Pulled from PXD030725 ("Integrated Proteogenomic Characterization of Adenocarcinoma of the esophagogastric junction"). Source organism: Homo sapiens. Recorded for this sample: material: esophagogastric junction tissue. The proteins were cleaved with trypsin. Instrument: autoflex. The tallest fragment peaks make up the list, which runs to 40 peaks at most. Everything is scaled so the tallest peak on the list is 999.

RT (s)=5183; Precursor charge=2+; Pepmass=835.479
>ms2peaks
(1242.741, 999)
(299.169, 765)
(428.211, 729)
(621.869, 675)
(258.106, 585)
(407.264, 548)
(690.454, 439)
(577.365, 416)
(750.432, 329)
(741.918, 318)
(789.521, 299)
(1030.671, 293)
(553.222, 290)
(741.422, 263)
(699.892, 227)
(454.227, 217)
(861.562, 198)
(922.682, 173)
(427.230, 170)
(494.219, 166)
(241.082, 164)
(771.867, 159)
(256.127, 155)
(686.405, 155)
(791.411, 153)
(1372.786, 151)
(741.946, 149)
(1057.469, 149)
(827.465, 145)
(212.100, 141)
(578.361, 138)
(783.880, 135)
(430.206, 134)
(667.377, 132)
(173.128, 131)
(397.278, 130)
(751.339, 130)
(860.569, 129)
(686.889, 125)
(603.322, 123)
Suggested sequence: AVQQ[Deamidated]PDGLAVLGIFLK 80%; AVQQPDGLAVLGIFLK as its M+1 isotope 20%
Measured neutral mass: 1668.943 Da
Ion assignments, taking the likeliest candidate: internal QQ[Deamidated] 258.11 | b3 299.17 | internal LAVL 397.28 | y3 407.26 | b4 428.21 | internal VQQ[Deamidated]P 454.23 | y5 577.37 | y12^2+ 621.87 | y13^2+ 686.41 | y6 690.45 | y14-H2O^2+ 741.42 | y14-NH3^2+ 741.92 | y14^2+ 750.43 | y7 789.52 | y8 860.57 | y10 1030.67 | y12 1242.74